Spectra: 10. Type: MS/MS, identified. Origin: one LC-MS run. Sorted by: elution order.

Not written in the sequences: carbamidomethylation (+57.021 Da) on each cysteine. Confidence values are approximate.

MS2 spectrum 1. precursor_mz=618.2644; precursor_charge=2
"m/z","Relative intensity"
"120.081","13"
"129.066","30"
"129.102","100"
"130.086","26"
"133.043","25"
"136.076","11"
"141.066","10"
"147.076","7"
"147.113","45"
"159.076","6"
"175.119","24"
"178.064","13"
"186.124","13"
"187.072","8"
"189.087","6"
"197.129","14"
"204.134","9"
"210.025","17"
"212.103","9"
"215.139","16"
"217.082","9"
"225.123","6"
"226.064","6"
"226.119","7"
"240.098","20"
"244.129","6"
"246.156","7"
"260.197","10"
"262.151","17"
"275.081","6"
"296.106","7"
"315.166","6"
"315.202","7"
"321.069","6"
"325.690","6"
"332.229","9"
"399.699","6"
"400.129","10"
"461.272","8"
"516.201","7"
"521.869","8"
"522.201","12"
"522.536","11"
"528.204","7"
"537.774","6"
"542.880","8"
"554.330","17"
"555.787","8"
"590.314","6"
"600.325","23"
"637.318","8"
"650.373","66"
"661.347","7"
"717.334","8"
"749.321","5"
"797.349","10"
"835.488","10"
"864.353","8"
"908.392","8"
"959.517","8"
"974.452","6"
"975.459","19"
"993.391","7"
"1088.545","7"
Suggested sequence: ELEDCEQANK [90%]
Mods: only the fixed ones; From protein: ERO1-like protein beta (ERO1B, Q86YB8); Position in protein: 126-135
Fragment ions: 129.102 = y1-H2O+, 147.113 = y1+, 130.086 = y1-NH3+, 133.043 = imm. C(cam), 215.139 = a2+, 864.353 = y7+, 993.391 = y8+, 225.123 = b2-H2O+, 315.166 = y3-NH3+, 244.129 = y2-NH3+, 749.321 = y6+

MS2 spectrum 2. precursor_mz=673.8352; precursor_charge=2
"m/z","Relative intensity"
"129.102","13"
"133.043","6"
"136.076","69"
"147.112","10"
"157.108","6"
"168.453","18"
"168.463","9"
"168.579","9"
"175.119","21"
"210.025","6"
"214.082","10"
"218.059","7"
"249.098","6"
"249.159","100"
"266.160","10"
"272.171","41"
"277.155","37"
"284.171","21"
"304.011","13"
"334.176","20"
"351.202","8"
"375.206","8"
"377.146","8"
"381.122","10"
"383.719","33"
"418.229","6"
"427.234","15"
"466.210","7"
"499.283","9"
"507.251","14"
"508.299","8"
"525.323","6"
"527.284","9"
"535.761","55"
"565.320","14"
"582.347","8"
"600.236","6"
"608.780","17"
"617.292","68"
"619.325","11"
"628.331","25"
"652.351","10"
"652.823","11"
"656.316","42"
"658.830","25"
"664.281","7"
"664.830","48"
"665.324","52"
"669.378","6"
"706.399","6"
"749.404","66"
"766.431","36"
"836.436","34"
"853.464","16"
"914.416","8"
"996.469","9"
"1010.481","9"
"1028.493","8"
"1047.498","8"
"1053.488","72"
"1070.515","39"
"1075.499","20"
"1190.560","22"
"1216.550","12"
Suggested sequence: LYGCSPSGPRPR [99%]
Mods: only the fixed ones; From protein: Astacin-like metalloendopeptidase (ASTL, Q6HA08); Position in protein: 278-289
Fragment ions: 249.159 = a2+, 1053.488 = y10-NH3+, 136.076 = imm. Y, 617.292 = y11++, 749.404 = y7-NH3+, 535.761 = y10++, 665.324 = precursor-NH3++, 664.830 = precursor-H2O++, 272.171 = y2+, 1070.515 = y10+, 277.155 = b2+, 766.431 = y7+, 836.436 = y8-NH3+, 383.719 = y7++, 175.119 = y1+, 334.176 = b3+, 1075.499 = b10+, 608.780 = y11-NH3++, 853.464 = y8+, 427.234 = y8++, 565.320 = y5-NH3+, 507.251 = y9++, 1216.550 = y11-NH3+, 652.351 = y6-NH3+, 381.122 = internal-YGC, 996.469 = y9-NH3+, 508.299 = y4-NH3+, 582.347 = y5+, 1047.498 = a10+, 375.206 = y7-NH3++, 218.059 = internal-GC, 133.043 = imm. C(cam), 157.108 = y1-H2O+, 418.229 = y8-H2O++, 669.378 = y6+, 525.323 = y4+

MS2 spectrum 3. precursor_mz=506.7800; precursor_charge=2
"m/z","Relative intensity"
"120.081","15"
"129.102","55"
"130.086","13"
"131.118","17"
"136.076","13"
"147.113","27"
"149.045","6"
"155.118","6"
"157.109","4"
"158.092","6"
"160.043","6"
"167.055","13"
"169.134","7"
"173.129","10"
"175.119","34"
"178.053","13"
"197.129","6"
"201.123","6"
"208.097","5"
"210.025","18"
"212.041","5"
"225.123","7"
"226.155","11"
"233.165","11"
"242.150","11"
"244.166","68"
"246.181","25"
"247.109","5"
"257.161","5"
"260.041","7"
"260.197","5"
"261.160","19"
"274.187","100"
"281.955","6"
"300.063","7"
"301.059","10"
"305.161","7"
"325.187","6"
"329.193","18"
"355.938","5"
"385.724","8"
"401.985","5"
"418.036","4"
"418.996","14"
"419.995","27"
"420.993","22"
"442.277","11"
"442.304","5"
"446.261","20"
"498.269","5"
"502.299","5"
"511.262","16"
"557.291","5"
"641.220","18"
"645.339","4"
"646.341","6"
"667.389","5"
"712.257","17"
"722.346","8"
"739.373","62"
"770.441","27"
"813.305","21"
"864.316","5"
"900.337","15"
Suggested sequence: RAAPDLDVR [90%]
Mods: none; From protein: Oxytocin-neurophysin 1 (OXT, P01178); Position in protein: 31-39
Fragment ions: 274.187 = y2+, 739.373 = b7+, 175.119 = y1+, 511.262 = b5+, 722.346 = b7-NH3+, 158.092 = y1-NH3+, 257.161 = y2-NH3+, 498.269 = precursor-NH3++, 502.299 = y4+, 157.109 = y1-H2O+

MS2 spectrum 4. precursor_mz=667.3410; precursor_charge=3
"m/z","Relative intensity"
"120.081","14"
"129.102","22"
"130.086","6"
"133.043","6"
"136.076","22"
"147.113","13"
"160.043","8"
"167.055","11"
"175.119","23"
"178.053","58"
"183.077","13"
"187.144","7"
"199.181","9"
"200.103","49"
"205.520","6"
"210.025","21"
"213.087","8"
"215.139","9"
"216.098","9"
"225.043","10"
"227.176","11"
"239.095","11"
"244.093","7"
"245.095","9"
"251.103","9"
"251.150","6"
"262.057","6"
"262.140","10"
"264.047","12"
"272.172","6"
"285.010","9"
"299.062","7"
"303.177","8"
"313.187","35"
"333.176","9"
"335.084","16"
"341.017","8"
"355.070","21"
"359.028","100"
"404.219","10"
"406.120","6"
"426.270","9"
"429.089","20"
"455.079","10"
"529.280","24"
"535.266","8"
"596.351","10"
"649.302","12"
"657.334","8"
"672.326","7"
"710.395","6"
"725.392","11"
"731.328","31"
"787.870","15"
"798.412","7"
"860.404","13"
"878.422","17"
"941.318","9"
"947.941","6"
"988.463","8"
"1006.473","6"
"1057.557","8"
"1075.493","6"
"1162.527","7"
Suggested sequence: AQLLIGAGNSSQSTHMTQR [99%]
Mods: none; From protein: ATP-dependent RNA helicase DHX58 (DHX58, Q96C10); Position in protein: 400-418
Fragment ions: 200.103 = b2+, 313.187 = b3+, 731.328 = y14++, 175.119 = y1+, 787.870 = y15++, 183.077 = b2-NH3+, 860.404 = y7+, 426.270 = b4+, 535.266 = y4+, 303.177 = y2+, 988.463 = y8+, 672.326 = y5+, 1162.527 = y10+, 1075.493 = y9+

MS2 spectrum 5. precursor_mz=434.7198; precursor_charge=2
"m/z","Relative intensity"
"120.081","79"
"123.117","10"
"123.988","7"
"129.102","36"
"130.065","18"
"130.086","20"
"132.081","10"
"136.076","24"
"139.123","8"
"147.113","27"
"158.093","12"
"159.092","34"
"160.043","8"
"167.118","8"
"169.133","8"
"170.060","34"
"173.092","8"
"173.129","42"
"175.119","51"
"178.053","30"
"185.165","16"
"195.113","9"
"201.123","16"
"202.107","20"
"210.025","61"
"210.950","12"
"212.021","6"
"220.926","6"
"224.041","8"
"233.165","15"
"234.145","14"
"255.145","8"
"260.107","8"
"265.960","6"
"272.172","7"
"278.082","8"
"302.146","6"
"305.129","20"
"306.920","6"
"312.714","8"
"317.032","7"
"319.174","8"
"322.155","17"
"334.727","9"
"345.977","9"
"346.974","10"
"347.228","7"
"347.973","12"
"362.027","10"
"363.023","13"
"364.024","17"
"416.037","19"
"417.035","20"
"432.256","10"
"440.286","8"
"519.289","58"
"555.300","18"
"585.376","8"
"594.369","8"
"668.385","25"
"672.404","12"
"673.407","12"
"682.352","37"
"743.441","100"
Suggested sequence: WYSLSGR [99%]
Mods: none; From protein: Toll-interacting protein (TOLLIP, Q9H0E2); Position in protein: 151-157
Fragment ions: 519.289 = y5+, 175.119 = y1+, 682.352 = y6+, 159.092 = imm. W, 136.076 = imm. Y, 322.155 = a2+, 158.093 = y1-NH3+, 432.256 = y4+, 319.174 = y3+, 302.146 = y3-NH3+

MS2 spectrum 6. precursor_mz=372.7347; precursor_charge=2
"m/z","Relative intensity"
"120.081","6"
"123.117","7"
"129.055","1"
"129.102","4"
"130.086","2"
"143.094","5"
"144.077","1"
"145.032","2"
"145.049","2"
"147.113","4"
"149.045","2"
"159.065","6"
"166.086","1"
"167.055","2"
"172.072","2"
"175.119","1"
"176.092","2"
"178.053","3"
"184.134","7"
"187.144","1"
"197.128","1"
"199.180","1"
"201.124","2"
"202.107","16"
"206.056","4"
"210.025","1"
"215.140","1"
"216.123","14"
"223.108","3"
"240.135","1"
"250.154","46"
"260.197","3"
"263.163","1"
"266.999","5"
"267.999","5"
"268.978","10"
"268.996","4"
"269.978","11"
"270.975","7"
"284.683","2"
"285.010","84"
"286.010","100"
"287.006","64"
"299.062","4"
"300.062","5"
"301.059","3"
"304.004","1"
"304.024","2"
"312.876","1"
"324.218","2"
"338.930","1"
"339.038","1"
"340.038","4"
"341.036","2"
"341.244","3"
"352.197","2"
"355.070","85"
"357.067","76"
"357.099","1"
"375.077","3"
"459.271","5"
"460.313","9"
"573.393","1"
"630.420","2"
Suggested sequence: NGLSLLK [90%]
Mods: none; From protein: Tyrosine--tRNA ligase, mitochondrial (YARS2, Q9Y2Z4); Position in protein: 457-463
Fragment ions: 460.313 = y4+, 147.113 = y1+, 129.102 = y1-H2O+, 260.197 = y2+, 130.086 = y1-NH3+, 630.420 = y6+, 172.072 = b2+, 573.393 = y5+, 144.077 = a2+

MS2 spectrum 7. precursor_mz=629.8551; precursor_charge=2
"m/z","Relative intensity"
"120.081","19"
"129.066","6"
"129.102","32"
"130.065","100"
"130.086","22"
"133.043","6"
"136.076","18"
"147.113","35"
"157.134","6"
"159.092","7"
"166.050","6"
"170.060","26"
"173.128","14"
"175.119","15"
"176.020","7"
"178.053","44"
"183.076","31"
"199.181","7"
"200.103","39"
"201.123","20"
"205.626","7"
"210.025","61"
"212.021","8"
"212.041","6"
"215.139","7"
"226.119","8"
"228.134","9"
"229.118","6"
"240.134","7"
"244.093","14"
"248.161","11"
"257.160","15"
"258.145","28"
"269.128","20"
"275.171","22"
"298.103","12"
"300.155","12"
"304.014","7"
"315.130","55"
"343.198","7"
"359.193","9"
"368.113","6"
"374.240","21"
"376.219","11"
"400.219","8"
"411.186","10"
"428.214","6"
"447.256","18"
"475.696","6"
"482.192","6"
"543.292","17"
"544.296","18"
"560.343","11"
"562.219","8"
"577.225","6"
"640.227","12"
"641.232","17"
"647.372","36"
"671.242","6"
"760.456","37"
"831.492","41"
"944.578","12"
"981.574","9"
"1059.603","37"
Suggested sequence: AQDLALSLAQTK [99%]
Mods: none; From protein: Centrosome-associated protein CEP250 (CEP250, Q9BV73); Position in protein: 2173-2184
Fragment ions: 315.130 = b3+, 831.492 = y8+, 200.103 = b2+, 1059.603 = y10+, 760.456 = y7+, 647.372 = y6+, 147.113 = y1+, 129.102 = y1-H2O+, 183.076 = b2-NH3+, 130.086 = y1-NH3+, 447.256 = y4+, 298.103 = b3-NH3+, 300.155 = internal-DLA, 944.578 = y9+, 560.343 = y5+, 248.161 = y2+, 376.219 = y3+, 411.186 = b4-NH3+, 359.193 = y3-NH3+, 400.219 = a4+, 428.214 = b4+

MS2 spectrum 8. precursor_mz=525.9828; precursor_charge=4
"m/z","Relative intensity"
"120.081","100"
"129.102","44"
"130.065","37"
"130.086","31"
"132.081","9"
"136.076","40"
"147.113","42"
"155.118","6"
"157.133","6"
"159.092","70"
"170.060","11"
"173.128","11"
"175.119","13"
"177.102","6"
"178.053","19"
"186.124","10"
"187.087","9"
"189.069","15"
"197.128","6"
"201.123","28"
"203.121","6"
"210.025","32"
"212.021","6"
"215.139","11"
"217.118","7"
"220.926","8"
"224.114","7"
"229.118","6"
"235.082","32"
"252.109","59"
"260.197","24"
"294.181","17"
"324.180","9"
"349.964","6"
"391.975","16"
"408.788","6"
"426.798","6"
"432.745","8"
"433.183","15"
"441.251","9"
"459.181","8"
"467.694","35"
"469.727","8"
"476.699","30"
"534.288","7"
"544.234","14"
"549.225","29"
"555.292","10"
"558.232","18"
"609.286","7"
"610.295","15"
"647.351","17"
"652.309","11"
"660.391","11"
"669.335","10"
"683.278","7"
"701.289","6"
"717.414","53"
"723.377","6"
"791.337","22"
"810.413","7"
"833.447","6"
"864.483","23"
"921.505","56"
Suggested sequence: NHPESYHSYMWNNFFK [99%]
Mods: none; From protein: Glucosamine-6-phosphate deaminase 2 (GNPDA2, Q8TDQ7); Position in protein: 80-95
Fragment ions: 120.081 = imm. F, 159.092 = imm. W, 252.109 = b2+, 129.102 = y1-H2O+, 147.113 = y1+, 136.076 = imm. Y, 467.694 = b8-H2O++, 235.082 = b2-NH3+, 130.086 = y1-NH3+, 476.699 = b8++, 549.225 = b9-H2O++, 558.232 = b9++, 294.181 = y2+, 433.183 = b7++, 652.309 = y5-NH3+, 669.335 = y5+, 555.292 = y4+, 441.251 = y3+, 224.114 = a2+, 701.289 = internal-PESYHS
Another precursor seems to contribute: MGFGGTLEIK (2+, m/z 526.78): 189.069 = b2+, 260.197 = y2+, 660.391 = y6+, 717.414 = y7+, 864.483 = y8+, 921.505 = y9+

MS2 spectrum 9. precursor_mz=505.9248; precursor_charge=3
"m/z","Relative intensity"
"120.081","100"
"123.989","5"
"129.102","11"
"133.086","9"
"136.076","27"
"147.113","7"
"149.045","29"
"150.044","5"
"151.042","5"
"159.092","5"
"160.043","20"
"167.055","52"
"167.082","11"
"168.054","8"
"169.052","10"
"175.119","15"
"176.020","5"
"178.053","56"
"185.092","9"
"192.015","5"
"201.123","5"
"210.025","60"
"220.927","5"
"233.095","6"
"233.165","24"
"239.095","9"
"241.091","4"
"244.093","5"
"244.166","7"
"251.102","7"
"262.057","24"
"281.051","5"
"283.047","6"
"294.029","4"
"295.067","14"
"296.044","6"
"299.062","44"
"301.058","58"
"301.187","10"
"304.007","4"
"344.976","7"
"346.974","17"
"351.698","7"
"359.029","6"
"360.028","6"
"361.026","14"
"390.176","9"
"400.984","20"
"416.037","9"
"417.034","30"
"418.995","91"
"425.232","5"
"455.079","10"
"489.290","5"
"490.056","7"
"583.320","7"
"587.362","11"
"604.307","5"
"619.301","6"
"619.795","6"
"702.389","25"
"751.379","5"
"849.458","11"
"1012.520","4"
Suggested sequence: FLQDYFDGNLKR [90%]
Mods: none; From protein: Protein disulfide-isomerase A3 (PDIA3, P30101); Position in protein: 352-363
Fragment ions: 120.081 = imm. F, 136.076 = imm. Y, 702.389 = y6+, 233.165 = a2+, 175.119 = y1+, 849.458 = y7+, 587.362 = y5+, 351.698 = y6++, 619.301 = y10-H2O++, 619.795 = y10-NH3++, 425.232 = y7++, 1012.520 = y8+

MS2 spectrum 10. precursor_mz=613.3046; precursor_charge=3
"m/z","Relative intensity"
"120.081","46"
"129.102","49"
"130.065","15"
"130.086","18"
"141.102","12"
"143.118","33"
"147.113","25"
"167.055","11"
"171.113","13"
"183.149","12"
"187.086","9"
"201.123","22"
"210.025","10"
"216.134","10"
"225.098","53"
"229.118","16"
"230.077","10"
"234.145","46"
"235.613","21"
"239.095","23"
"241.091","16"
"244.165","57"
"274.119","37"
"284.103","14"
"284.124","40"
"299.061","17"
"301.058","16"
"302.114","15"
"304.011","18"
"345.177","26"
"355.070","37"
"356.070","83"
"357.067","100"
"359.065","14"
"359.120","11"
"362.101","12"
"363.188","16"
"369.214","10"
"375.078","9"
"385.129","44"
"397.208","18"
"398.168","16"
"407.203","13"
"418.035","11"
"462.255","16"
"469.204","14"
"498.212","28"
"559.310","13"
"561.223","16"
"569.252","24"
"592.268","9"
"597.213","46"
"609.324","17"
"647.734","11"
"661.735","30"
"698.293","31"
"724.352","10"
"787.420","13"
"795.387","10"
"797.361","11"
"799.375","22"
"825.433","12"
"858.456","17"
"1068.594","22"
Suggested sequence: DWPDGQAPIADILSDPK [90%]
Mods: none; From protein: NACHT, LRR and PYD domains-containing protein 11 (NLRP11, P59045); Position in protein: 206-222
Fragment ions: 244.165 = y2+, 129.102 = y1-H2O+, 274.119 = a2+, 147.113 = y1+, 1068.594 = y10+, 130.086 = y1-NH3+, 858.456 = y8+, 302.114 = b2+, 284.103 = b2-H2O+, 787.420 = y7+, 559.310 = y5+

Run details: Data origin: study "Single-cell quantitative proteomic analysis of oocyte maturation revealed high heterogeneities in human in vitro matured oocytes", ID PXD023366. The sample was obtained from Homo sapiens. Single oocytes lysed in RapiGest, reduced with DTT, alkylated with iodoacetamide, digested with trypsin, desalted on StageTips; label-free LC-MS/MS on a Q Exactive HF. Experimental condition: material: oocyte (single cell); time: metaphase II; treatment: in vitro maturation. Digest: trypsin. For these measurements the instrument was Q Exactive HF and fragmentation was done by HCD.